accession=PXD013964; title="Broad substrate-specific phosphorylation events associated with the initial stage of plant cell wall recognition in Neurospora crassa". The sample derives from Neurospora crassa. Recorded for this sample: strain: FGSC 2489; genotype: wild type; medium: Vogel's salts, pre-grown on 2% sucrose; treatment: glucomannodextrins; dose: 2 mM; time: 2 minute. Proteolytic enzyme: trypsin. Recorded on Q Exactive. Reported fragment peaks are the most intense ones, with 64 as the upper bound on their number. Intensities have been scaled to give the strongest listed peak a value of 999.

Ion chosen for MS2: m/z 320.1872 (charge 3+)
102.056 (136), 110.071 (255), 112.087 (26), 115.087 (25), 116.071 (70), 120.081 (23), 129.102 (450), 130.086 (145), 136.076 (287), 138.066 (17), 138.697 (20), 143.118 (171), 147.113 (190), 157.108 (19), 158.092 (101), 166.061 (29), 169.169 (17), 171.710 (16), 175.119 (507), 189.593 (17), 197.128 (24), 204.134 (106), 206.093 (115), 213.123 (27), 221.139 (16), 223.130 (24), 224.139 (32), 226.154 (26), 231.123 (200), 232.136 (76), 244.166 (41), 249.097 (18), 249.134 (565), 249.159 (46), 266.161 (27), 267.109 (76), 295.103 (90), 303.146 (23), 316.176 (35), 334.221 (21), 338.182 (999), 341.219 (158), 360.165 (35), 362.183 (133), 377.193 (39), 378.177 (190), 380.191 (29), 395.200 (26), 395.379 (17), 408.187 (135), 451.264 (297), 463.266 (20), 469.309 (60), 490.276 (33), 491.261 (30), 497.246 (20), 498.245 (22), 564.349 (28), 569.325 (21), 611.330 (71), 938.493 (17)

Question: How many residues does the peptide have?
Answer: The peptide has 7 residues.

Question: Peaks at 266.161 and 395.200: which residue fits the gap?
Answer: The distance between the peaks is 129.039, which fits the residue mass of glutamate (E), 129.043.

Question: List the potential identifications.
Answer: KHELIYR [99%]

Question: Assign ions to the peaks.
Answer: 175.119: y_1, 338.182: y_2, 451.264: y_3, 564.349: y_4, 266.161: b_2, 395.200: b_3, 157.108: y_1-H2O, 158.092: y_1-NH3, 249.134: b_2-NH3, 377.193: b_3-H2O, 378.177: b_3-NH3, 189.593: b_3-NH3²⁺, 490.276: b_4-H2O, 491.261: b_4-NH3, 249.097: HE-H2O internal, 267.109: HE internal, 362.183: HEL-H2O internal, 380.191: HEL internal, 102.056: immonium E, 110.071: immonium H, 112.087: immonium R-NH3, 136.076: immonium Y

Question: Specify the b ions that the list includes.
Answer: b2 and b3.

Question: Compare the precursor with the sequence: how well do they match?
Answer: The deviation from the calculated m/z of 320.1871 is +0.2 ppm.